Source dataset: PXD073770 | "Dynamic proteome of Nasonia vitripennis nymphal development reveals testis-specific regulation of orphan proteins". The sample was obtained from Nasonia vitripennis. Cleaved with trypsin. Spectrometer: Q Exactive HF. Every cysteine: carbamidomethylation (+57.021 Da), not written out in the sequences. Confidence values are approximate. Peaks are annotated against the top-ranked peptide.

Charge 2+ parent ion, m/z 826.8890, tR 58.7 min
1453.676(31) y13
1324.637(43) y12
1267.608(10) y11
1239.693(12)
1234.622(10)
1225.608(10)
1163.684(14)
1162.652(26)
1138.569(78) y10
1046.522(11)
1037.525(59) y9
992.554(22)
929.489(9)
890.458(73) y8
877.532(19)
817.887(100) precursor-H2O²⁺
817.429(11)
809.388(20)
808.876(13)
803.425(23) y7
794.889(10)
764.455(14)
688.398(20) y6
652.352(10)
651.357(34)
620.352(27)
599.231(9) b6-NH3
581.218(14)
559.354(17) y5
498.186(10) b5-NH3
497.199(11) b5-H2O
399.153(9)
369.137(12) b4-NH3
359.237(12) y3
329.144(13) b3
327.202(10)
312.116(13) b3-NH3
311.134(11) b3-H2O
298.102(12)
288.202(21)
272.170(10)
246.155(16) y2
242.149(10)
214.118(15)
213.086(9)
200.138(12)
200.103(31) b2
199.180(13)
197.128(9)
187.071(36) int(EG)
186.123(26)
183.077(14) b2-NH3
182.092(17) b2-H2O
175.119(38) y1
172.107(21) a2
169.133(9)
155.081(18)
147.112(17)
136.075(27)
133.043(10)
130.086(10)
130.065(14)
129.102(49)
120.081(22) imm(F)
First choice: QAEGETFSDESLLAR
Match confidence: secure
Mods: none
Molecular formula: C69H109N19O28
Theoretical neutral mass: 1651.7689 Da
Matched intensity: 55%
Bond coverage: 12 of 14
Protein's organism: Nasonia vitripennis
Residues whose order the peaks leave open: Q1-A2, S11-L12